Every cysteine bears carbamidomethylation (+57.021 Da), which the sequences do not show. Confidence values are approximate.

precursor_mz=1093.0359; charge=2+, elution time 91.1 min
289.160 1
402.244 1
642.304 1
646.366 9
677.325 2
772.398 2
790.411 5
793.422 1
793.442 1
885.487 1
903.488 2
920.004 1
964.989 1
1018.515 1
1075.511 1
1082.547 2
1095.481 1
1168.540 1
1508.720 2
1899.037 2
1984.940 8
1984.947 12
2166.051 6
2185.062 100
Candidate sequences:
1. SIGAGYQILN(+0.98)GDSDFPFLNR (prob. 0.80)
Fragment annotation: 289.160 y2 +NR; 402.244 y3 +L; 646.366 y5 +PF; 793.442 y6 +F; 1508.720 y13; 1984.940 y18; 677.325 b7; 790.411 b8 +I; 903.488 b9 +L; 1018.515 b10 +N(+0.98); 772.398 b8-H2O; 885.487 b9-H2O; 2185.062 precursor

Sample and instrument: For digestion, trypsin was used. Spectra were acquired on timsTOF HT.